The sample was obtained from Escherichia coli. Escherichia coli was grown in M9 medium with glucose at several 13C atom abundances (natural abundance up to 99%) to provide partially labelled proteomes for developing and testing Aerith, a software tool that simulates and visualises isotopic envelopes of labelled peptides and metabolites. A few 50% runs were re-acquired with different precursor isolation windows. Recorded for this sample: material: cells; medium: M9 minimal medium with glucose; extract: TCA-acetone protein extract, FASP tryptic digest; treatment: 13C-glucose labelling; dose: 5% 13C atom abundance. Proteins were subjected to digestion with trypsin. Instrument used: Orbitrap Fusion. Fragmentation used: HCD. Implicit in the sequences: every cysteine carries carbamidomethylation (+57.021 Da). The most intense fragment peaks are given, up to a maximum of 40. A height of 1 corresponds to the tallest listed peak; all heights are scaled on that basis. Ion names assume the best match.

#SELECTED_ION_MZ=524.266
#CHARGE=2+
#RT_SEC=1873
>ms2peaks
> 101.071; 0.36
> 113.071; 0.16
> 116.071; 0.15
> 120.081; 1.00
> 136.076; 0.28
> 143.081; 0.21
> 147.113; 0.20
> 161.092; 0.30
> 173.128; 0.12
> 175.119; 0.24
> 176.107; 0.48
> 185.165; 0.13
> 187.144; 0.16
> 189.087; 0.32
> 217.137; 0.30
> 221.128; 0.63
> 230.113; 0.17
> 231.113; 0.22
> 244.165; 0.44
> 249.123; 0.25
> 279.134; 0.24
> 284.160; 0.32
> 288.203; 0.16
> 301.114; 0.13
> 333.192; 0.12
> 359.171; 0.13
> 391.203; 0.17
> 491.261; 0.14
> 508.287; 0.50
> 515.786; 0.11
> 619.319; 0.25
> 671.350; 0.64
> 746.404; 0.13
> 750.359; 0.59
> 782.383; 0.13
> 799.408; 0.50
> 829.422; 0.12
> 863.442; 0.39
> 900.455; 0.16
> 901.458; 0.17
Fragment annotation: imm Q 101.071 | imm F 120.081 | imm Y 136.076 | y1+ 175.119 | a2+ 221.128 | int(TQ) 230.113 | b2-H2O+ 231.113 | b2+ 249.123 | y2+ 288.203 | b3-H2O+ 359.171 | y4-NH3+ 491.261 | y4+ 508.287 | y5+ 671.350 | y6-NH3+ 782.383 | y6+ 799.408 | y7+ 900.455 | y7+ M+1 901.458
Leading candidate: FTQYGYLR 99%
Bonds covered: 6 of 7
Protein: MltA-interacting protein (mipA, P0A908)